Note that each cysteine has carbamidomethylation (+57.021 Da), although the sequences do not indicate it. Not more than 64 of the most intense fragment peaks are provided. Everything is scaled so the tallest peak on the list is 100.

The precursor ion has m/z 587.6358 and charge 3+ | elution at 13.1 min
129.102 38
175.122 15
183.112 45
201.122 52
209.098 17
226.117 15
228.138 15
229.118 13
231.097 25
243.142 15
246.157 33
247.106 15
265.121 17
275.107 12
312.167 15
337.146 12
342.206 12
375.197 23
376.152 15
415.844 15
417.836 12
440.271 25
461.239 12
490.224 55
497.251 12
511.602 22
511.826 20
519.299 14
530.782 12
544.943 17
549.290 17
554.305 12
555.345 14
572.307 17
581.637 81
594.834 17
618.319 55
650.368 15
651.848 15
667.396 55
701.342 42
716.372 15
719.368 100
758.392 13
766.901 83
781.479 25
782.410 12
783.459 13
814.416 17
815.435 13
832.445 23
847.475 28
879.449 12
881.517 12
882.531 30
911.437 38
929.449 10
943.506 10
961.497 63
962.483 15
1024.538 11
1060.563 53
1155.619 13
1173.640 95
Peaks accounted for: 175.122 is y1+ | 201.122 is a2+ | 229.118 is b2+ | 231.097 is internal TE | 246.157 is y2+ | 375.197 is y3+ | 490.224 is y4+ | 511.602 is y13+++ | 530.782 is y9++ | 572.307 is b10++ | 581.637 is parent-H2O+++ | 594.834 is y10++ | 618.319 is y5+ | 651.848 is y11++ | 701.342 is b6+ | 716.372 is y12++ | 719.368 is y6+ | 758.392 is b13++ | 766.901 is y13++ | 782.410 is b7-H2O+ | 815.435 is y7-NH3+ | 832.445 is y7+ | 911.437 is b8-H2O+ | 929.449 is b8+ | 961.497 is y8+ | 1024.538 is b9-H2O+ | 1060.563 is y9+
First choice: EVTENKVEITKDEAR
Match confidence: 99%
Next best: -
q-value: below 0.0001
Precursor neutral mass: 1759.886 Da

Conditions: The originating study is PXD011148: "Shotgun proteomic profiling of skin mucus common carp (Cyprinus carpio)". Origin (species): Cyprinus carpio. Mucus solubilized in urea/thiourea/CHAPS lysis buffer, sonicated; 1D SDS-PAGE, silver staining, in-gel trypsin digestion; nano-LC on a 25 cm PepMap C18 column, TripleTOF 5600+ with IDA library runs and SWATH quantification. Sample conditions: material: skin mucus; treatment: non-exposed control; group: non-exposed control. Digest: trypsin. The instrument was TripleTOF 5600.